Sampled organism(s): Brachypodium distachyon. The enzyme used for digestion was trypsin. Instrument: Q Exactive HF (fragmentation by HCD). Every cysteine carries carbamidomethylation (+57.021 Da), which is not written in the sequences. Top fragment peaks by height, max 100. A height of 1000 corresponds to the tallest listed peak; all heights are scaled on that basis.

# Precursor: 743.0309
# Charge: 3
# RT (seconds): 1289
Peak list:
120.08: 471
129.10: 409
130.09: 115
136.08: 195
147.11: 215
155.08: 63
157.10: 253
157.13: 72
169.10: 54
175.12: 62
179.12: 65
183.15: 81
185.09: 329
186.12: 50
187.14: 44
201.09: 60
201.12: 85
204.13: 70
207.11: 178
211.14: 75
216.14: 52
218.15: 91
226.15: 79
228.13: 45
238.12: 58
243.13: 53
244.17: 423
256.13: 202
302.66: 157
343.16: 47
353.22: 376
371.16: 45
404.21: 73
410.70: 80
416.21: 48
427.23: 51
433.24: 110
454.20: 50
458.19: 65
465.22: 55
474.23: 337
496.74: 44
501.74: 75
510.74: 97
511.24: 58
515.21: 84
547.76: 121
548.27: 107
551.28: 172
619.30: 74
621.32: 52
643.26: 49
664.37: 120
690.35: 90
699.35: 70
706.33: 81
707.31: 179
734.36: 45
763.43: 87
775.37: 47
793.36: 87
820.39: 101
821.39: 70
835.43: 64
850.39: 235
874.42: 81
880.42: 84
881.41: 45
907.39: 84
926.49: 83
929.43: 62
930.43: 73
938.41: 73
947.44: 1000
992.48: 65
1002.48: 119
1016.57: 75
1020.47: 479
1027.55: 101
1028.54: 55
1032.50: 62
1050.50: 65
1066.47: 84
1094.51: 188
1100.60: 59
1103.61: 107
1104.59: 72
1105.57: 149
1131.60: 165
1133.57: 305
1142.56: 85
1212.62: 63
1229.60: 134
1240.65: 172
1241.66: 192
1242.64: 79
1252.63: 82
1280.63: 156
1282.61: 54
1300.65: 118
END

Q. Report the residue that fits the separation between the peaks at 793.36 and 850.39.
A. The separation is 57.03, consistent with glycine (G) at residue mass 57.02.

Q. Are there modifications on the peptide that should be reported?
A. None to report.

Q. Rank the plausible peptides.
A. {"GRDGGTYIEAIFPGSSADQTGK": "very high, 99%"}

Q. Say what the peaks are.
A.
* 147.11 = y1+
* 204.13 = y2+
* 433.24 = y4+
* 548.27 = y5+
* 619.30 = y6+
* 706.33 = y7+
* 793.36 = y8+
* 850.39 = y9+
* 947.44 = y10+
* 474.23 = y10++
* 1094.51 = y11+
* 547.76 = y11++
* 707.31 = b7+
* 820.39 = b8+
* 410.70 = b8++
* 1020.47 = b10+
* 510.74 = b10++
* 1133.57 = b11+
* 1280.63 = b12+
* 129.10 = y1-H2O+
* 130.09 = y1-NH3+
* 186.12 = y2-H2O+
* 416.21 = y4-NH3+
* 775.37 = y8-H2O+
* 929.43 = y10-H2O+
* 930.43 = y10-NH3+
* 465.22 = y10-H2O++
* 1002.48 = b10-H2O+
* 501.74 = b10-H2O++
* 992.48 = a10+
* 1105.57 = a11+
* 1252.63 = a12+
* 155.08 = int PG
* 201.09 = int EA
* 243.13 = int IE
* 515.21 = int PGSSAD
* 120.08 = immonium F
* 136.08 = immonium Y